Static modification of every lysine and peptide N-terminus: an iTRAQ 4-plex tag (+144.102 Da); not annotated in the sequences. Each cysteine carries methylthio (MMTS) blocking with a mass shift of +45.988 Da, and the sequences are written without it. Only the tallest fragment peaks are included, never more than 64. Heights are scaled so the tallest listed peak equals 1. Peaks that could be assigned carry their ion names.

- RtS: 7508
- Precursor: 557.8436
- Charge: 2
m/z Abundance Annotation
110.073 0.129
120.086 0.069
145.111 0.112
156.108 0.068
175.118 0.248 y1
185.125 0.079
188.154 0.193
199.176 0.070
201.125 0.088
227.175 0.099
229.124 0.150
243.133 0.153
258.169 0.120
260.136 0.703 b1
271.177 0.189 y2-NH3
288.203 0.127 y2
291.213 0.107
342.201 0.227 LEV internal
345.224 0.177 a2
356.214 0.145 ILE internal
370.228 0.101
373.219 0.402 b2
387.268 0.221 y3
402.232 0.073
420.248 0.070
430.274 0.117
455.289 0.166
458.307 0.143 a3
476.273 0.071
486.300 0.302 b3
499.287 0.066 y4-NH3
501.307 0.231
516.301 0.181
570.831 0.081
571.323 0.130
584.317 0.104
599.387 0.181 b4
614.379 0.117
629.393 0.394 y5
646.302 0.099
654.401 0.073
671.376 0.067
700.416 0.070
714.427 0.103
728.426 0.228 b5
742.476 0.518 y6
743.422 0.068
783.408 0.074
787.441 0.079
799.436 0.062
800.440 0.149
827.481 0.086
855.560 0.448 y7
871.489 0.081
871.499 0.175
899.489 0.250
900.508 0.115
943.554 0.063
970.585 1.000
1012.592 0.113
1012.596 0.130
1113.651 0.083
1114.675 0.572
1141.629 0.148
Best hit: DIILEVLR 99%
Mods: only the fixed ones | Monoisotopic mass: 1113.6879 Da | Backbone bonds with an ion: 7 of 7 | Precursor neutral mass: 1113.673 Da | Residues whose order the peaks leave open: none

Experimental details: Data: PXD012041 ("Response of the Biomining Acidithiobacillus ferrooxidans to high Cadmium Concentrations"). Source species: Acidithiobacillus ferrooxidans ATCC 53993. Sample details: strain: ATCC 53993; material: cells; itraq mix: control (114), adapted to 100 mM CdSO4 (115), 60 min shock in 75 mM CdSO4 (116). Proteins were subjected to digestion with trypsin. Spectra from TripleTOF 5600.